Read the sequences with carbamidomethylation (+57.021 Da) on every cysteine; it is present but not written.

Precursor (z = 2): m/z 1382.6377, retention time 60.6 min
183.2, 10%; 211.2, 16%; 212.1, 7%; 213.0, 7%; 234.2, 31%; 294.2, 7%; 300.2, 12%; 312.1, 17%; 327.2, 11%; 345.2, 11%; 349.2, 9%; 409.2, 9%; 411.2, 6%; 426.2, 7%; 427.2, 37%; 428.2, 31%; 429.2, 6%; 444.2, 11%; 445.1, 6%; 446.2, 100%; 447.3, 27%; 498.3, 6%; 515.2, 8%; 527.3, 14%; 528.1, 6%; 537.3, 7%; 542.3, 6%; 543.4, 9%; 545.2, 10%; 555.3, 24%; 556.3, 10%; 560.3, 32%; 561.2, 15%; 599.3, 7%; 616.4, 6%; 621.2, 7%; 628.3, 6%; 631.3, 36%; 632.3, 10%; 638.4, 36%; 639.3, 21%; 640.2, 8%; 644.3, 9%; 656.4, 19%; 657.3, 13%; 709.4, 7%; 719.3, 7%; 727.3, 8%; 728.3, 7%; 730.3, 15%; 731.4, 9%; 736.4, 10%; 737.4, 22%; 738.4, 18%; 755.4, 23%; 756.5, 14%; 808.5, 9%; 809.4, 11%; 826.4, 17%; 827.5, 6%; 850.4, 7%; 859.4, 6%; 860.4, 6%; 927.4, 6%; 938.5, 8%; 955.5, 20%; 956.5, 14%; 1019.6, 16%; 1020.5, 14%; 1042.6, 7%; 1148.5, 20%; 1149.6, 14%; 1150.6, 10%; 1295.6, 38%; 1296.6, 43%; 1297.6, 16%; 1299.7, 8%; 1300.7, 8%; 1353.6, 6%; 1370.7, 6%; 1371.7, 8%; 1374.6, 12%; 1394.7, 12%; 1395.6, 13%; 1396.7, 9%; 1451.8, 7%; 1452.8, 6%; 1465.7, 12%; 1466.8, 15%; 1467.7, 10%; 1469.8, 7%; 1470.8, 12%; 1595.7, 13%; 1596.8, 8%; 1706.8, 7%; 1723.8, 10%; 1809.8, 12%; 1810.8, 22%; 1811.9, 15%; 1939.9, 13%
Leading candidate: PLTDQTVAESQEAVFECEVANPDSK
Confidence: 99%
Runners-up: none
Calculated monoisotopic mass: 2763.2545 Da | Precursor mass error: +2.3 ppm | Bonds covered: 21 of 24 | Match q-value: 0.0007 | Observed mass: 2763.261 Da
Matched peaks:
- a2, 183.2
- b2, 211.2
- y2, 234.2
- b3-H2O, 294.2
- b3, 312.1
- y3, 349.2
- b4-H2O, 409.2
- b4, 427.2
- y4, 446.2
- y4+i, 447.3
- a5, 527.3
- b5-H2O, 537.3
- y5-H2O, 542.3
- y5-NH3, 543.4
- b5, 555.3
- b5+i, 556.3
- y5, 560.3
- y5+i, 561.2
- a6, 628.3
- y6, 631.3
- y6+i, 632.3
- b6-H2O, 638.4
- b6, 656.4
- a7, 727.3
- y7, 730.3
- y7+i, 731.4
- b7-H2O, 737.4
- b7, 755.4
- b7+i, 756.5
- b8-H2O, 808.5
- b8-NH3, 809.4
- b8, 826.4
- b8+i, 827.5
- y8, 859.4
- a9, 927.4
- b9-NH3, 938.5
- b9, 955.5
- b9+i, 956.5
- y9, 1019.6
- b10, 1042.6
- y10, 1148.5
- y10+i, 1149.6
- y11, 1295.6
- b12, 1299.7
- b13-NH3, 1353.6
- b13, 1370.7
- y12, 1394.7
- y12+i, 1395.6
- b14-H2O, 1451.8
- y13, 1465.7
- b14, 1469.8
- y16, 1809.8

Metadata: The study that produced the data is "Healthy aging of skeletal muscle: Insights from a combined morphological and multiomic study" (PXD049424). The sample originates from Homo sapiens. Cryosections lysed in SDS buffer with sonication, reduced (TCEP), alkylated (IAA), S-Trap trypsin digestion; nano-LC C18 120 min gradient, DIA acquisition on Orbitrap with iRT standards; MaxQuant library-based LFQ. Conditions of this sample: material: skeletal muscle biopsy; clinical group: healthy (no neuromuscular disorder); extract: whole tissue protein lysate, tryptic digest. The proteins had been digested by trypsin. The spectra come from Orbitrap Fusion Lumos, and fragmentation was by HCD. Fragment m/z values are accurate only to about 0.5.